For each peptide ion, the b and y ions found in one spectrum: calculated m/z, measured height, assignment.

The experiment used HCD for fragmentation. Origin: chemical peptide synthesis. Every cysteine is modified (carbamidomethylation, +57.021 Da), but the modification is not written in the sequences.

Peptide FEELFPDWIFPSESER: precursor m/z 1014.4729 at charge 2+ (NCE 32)
175.119 6 y1+
277.118 46 b2+
391.194 8 y3+
406.161 53 b3+
519.245 18 b4+
520.236 5 y4+
607.268 2 y5+
666.313 2 b5+
681.820 1 y11++
704.321 38 y6+
755.354 2 y12++
851.389 34 y7+
964.473 14 y8+
1150.553 31 y9+
1265.580 6 y10+
1362.632 100 y11+
1509.701 14 y12+
1622.785 3 y13+
1751.828 1 y14+

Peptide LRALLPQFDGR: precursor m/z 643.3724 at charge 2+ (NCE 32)
175.119 7 y1+
232.140 100 y2+
270.192 9 b2+
341.230 2 b3+
347.167 1 y3+
360.177 2 y6++
454.314 4 b4+
470.292 34 b8++
494.236 2 y4+
567.398 20 b5+
586.830 4 y10++
719.347 34 y6+
792.509 5 b7+
832.431 7 y7+
939.577 2 b8+
945.515 6 y8+
1016.552 21 y9+
1054.604 57 b9+
1111.626 4 b10+

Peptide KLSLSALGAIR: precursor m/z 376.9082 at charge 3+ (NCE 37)
175.119 31 y1+
180.124 1 y3++
242.186 4 b2+
288.203 13 y2+
329.218 4 b3+
359.240 9 y3+
416.262 100 y4+
442.302 3 b4+
529.346 17 y5+
600.383 8 y6+

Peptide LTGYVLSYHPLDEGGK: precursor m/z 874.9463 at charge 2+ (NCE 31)
147.113 16 y1+
204.134 12 y2+
215.139 10 b2+
261.156 20 y3+
390.198 15 y4+
435.224 19 b4+
505.225 8 y5+
534.292 16 b5+
608.304 6 y11++
618.309 7 y6+
715.362 100 y7+
767.880 8 y14++
852.421 34 y8+
1015.484 23 y9+
1034.531 10 b9+
1102.516 48 y10+
1215.600 38 y11+
1359.694 8 b12+

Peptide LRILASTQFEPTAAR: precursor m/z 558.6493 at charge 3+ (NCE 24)
175.119 2 y1+
246.156 2 y2+
258.150 26 y5++
270.192 1 b2+
317.193 3 y3+
322.672 1 y6++
378.242 3 b7++
396.206 3 y7++
418.241 4 y4+
442.272 9 b8++
460.235 2 y8++
496.361 5 b4+
510.759 1 y9++
515.294 100 y5+
515.806 10 b9++
567.398 11 b5+
580.327 6 b10++
644.336 22 y6+
654.430 10 b6+
755.477 9 b7+
791.405 29 y7+
883.536 26 b8+
919.463 2 y8+
1030.604 6 b9+
1159.647 5 b10+

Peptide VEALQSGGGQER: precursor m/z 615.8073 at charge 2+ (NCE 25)
175.119 5 y1+
229.118 53 b2+
300.155 79 b3+
304.162 4 y2+
409.691 12 y8++
413.239 28 b4+
432.220 2 y3+
466.233 8 y9++
489.242 6 y4+
501.752 19 y10++
541.298 17 b5+
546.263 13 y5+
566.273 7 y11++
603.284 47 y6+
628.330 7 b6+
685.352 2 b7+
690.317 100 y7+
818.375 78 y8+
931.459 21 y9+
1002.496 34 y10+
1131.539 2 y11+

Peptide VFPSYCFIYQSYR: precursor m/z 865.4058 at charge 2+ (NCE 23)
247.144 5 b2+
425.214 2 y3+
553.273 1 y4+
716.336 4 y5+
742.337 100 y11++
815.872 5 y12++
829.420 2 y6+
976.489 3 y7+
1136.519 4 y8+
1299.583 2 y9+
1386.615 1 y10+
1483.667 6 y11+

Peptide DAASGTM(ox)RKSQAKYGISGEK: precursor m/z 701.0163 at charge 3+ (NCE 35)
147.113 32 y1+
187.071 100 b2+
258.108 37 b3+
276.155 5 y2+
333.177 13 y3+
345.140 8 b4+
420.209 26 y4+
441.240 5 y8++
511.240 3 b10++
533.293 5 y5+
575.269 3 b11++
584.304 3 y11++
590.314 26 y6+
674.836 13 b13++
726.402 5 y13++
753.378 45 y7+
841.420 3 b16++
850.443 11 y15++
878.954 34 y16++
881.473 24 y8+
884.936 5 b17++
913.447 11 b18++
922.470 45 y17++
952.510 13 y9+
957.989 32 y18++
977.968 8 b19++
1167.600 5 y11+